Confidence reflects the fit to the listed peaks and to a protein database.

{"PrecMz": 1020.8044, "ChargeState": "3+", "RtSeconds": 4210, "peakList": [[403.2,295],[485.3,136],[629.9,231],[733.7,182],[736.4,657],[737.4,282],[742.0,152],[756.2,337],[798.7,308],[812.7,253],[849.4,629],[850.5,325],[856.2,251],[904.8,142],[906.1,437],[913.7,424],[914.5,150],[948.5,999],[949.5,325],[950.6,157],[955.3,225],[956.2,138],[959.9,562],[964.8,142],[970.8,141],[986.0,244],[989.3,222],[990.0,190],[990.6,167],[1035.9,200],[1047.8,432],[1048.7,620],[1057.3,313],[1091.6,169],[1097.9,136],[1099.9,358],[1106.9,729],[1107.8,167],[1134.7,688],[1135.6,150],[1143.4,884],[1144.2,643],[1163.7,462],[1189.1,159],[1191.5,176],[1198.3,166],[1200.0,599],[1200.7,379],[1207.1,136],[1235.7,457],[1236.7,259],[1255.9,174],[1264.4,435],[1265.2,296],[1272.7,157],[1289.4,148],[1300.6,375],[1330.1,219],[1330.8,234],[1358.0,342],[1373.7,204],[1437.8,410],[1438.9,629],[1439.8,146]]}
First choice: none found

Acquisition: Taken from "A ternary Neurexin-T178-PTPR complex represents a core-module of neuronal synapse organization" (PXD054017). Species in the dataset: Mus musculus and Rattus norvegicus. Protease: trypsin. Fragment masses are of low resolution, good to about 0.5 m/z.